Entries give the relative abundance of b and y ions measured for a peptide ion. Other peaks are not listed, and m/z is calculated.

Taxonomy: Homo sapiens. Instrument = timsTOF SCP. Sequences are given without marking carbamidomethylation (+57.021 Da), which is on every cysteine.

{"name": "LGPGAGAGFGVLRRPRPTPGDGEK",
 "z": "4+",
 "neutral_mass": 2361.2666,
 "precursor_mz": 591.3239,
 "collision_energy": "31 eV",
 "peakList": {"333.177": [56, "y3"],"396.224": [54, "b5"],"448.204": [59, "y4"],"527.270": [100, "y10^2"],"728.373": [30, "b9"],"739.913": [68, "y13^2"],"817.958": [39, "y15^2"],"984.032": [74, "y19^2"]}}

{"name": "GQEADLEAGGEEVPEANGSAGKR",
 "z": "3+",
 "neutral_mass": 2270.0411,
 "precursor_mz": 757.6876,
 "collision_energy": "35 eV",
 "peakList": {"315.130": [63, "b3"],"380.707": [96, "y8^2"],"386.167": [28, "b4"],"431.272": [19, "y4"],"493.754": [95, "y10^2"],"501.194": [84, "b5"],"518.305": [63, "y5"],"543.289": [69, "y11^2"],"575.326": [65, "y6"],"614.278": [47, "b6"],"672.331": [74, "y13^2"],"689.369": [87, "y7"],"700.842": [63, "y14^2"],"729.353": [67, "y15^2"],"760.406": [26, "y8"],"764.871": [60, "y16^2"],"829.392": [67, "y17^2"],"885.935": [52, "y18^2"],"889.449": [35, "y9"],"943.448": [77, "y19^2"],"978.966": [100, "y20^2"],"986.501": [38, "y10"],"1043.488": [69, "y21^2"],"1057.443": [25, "b11"],"1214.612": [33, "y12"]}}

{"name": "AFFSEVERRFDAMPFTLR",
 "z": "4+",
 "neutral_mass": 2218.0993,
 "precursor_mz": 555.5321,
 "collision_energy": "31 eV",
 "peakList": {"389.251": [39, "y3"],"536.319": [22, "y4"],"633.372": [100, "y5"],"692.836": [87, "b11^2"],"728.354": [38, "b12^2"],"764.412": [15, "y6"],"810.367": [21, "b7"]}}

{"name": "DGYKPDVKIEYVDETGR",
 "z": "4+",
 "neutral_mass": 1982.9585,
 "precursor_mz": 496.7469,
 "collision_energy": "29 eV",
 "peakList": {"333.188": [63, "y3"],"452.232": [93, "b8^2"],"462.231": [58, "y4"],"464.214": [100, "b4"],"577.258": [60, "y5"],"775.362": [21, "b7"]}}

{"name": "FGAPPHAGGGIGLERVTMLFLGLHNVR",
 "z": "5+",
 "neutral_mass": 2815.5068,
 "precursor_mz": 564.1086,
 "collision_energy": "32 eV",
 "peakList": {"388.230": [38, "y3"],"470.240": [58, "b5"],"525.289": [78, "y4"],"534.819": [66, "y9^2"],"638.373": [46, "y5"],"695.395": [100, "y6"],"808.479": [41, "y7"],"809.428": [6, "b17^2"],"928.022": [59, "y16^2"],"931.491": [54, "b19^2"],"1041.586": [6, "y19^2"],"1105.615": [61, "y21^2"],"1306.716": [6, "y25^2"]}}

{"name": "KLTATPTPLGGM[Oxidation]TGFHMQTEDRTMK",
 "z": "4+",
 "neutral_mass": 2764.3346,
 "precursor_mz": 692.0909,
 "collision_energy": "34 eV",
 "peakList": {"357.213": [22, "b7^2"],"405.740": [33, "b8^2"],"414.271": [20, "b4"],"440.713": [31, "y7^2"],"462.282": [7, "b9^2"],"515.319": [93, "b5"],"519.303": [3, "b11^2"],"612.372": [18, "b6"],"713.419": [100, "b7"],"740.837": [43, "y12^2"],"779.372": [15, "y6"],"791.361": [42, "y13^2"],"880.419": [26, "y7"],"893.389": [22, "y15^2"],"921.900": [23, "y16^2"],"923.556": [21, "b9"],"978.442": [27, "y17^2"],"980.578": [13, "b10"],"1026.969": [26, "y18^2"],"1176.543": [12, "y21^2"]}}

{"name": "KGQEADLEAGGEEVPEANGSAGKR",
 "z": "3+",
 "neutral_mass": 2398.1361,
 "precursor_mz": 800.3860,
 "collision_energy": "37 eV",
 "peakList": {"493.754": [92, "y10^2"],"514.262": [41, "b5"],"543.289": [99, "y11^2"],"575.326": [28, "y6"],"593.273": [100, "b12^2"],"760.406": [9, "y8"],"889.449": [29, "y9"],"942.453": [19, "b9"],"943.448": [44, "y19^2"],"986.501": [41, "y10"],"1314.581": [41, "b13"]}}

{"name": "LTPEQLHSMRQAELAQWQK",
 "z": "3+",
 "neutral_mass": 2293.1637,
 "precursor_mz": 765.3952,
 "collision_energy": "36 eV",
 "peakList": {"461.251": [64, "y3"],"551.288": [73, "y9^2"],"569.293": [46, "b5"],"597.308": [69, "b10^2"],"660.346": [63, "y5"],"661.338": [54, "b11^2"],"682.377": [51, "b6"],"773.430": [46, "y6"],"806.904": [88, "y13^2"],"819.436": [51, "b7"],"853.438": [62, "b15^2"],"863.446": [35, "y14^2"],"902.473": [26, "y7"],"917.467": [100, "b16^2"],"991.997": [60, "y16^2"],"1040.523": [85, "y17^2"]}}

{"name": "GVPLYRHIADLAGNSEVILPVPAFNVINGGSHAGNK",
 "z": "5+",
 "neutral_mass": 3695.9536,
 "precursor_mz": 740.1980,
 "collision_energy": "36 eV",
 "peakList": {"318.177": [49, "y3"],"389.214": [34, "y4"],"527.275": [20, "y11^2"],"618.348": [44, "b11^2"],"682.378": [55, "b13^2"],"727.348": [42, "y8"],"739.399": [100, "b14^2"],"741.876": [37, "y15^2"],"782.915": [62, "b15^2"],"847.436": [46, "b16^2"],"896.971": [26, "b17^2"],"953.513": [38, "b18^2"],"1010.055": [23, "b19^2"]}}

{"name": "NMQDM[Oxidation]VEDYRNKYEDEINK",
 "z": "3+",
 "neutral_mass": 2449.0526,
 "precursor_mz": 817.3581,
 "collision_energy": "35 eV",
 "peakList": {"374.149": [98, "b3"],"374.240": [82, "y3"],"489.176": [62, "b4"],"636.212": [65, "b5"],"735.280": [42, "b6"],"736.362": [100, "y11^2"],"858.397": [68, "y13^2"],"910.415": [74, "y7"],"974.396": [67, "b15^2"],"979.350": [77, "b8"],"1038.963": [49, "y16^2"],"1102.992": [74, "y17^2"]}}

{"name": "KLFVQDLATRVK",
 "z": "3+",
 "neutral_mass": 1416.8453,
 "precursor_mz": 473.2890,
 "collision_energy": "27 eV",
 "peakList": {"246.181": [53, "y2"],"287.687": [65, "y5^2"],"344.229": [51, "y6^2"],"389.255": [65, "b3"],"402.282": [57, "y3"],"465.772": [63, "y8^2"],"488.323": [55, "b4"],"503.330": [89, "y4"],"574.367": [63, "y5"],"588.840": [100, "y10^2"],"616.382": [59, "b5"],"645.382": [97, "y11^2"],"687.451": [34, "y6"],"731.409": [63, "b6"],"802.478": [50, "y7"],"930.537": [63, "y8"],"1029.605": [45, "y9"]}}

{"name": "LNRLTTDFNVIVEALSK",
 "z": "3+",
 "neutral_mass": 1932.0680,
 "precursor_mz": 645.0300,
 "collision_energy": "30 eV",
 "peakList": {"347.229": [48, "y3"],"418.266": [100, "y4"],"486.790": [90, "y9^2"],"497.319": [76, "b4"],"538.280": [91, "b9^2"],"547.309": [38, "y5"],"598.367": [43, "b5"],"644.356": [80, "b11^2"],"646.377": [46, "y6"],"759.461": [67, "y7"],"814.442": [18, "b7"],"858.529": [56, "y8"],"961.510": [41, "b8"],"972.572": [45, "y9"],"1075.553": [39, "b9"]}}